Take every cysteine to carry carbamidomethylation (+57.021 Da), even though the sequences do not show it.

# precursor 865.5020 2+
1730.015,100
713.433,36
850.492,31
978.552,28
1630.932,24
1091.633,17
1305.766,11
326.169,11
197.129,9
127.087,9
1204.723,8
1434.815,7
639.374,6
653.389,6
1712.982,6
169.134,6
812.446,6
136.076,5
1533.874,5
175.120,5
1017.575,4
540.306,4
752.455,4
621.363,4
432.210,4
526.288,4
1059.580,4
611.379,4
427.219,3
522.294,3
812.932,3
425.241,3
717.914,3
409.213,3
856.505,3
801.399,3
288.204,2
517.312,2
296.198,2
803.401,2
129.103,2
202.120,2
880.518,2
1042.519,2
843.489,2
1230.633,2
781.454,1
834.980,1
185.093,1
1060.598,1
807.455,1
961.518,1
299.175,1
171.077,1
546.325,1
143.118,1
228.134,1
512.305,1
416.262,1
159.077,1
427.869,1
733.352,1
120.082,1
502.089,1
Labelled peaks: {"a2+": 169.13, "y1+": 175.12, "b2+": 197.13, "y2+": 288.20, "b3+": 296.20, "int PVE": 326.17, "y3+": 416.26, "b4+": 425.24, "int PVET": 427.22, "y4+": 517.31, "b5+": 526.29, "int PVETL": 540.31, "y9++": 546.33, "a6+": 611.38, "b6-H2O+": 621.36, "b6+": 639.37, "y11++": 653.39, "y6+": 713.43, "y12++": 717.91, "b7+": 752.46, "y14-NH3++": 807.46, "y7+": 850.49, "prec-H2O++": 856.51, "b8+": 880.52, "y8-NH3+": 961.52, "y8+": 978.55, "b9+": 1017.58, "y9+": 1091.63, "y10+": 1204.72, "y11+": 1305.77, "y12+": 1434.82, "y13+": 1533.87, "y14+": 1630.93}
Candidates:
1. VPVETLIQHPVTQLR [99%]
Precursor mass error: +0.5 ppm
Intensity explained: 60%
Observed mass: 1728.989 Da
Order not shown by the fragments: P10-V11

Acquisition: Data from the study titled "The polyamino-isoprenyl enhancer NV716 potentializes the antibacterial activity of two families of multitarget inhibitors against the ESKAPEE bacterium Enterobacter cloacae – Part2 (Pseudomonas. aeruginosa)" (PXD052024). Organism of origin: Pseudomonas aeruginosa BWHPSA046. Sample conditions: strain: PAO1; material: total cell lysate; extract: streptavidin enrichment of desthiobiotin-clicked proteins. Proteolytic enzyme: trypsin. Run on Q Exactive Plus. Multiply charged fragments may be listed at their singly charged m/z, since the data were charge-deconvoluted.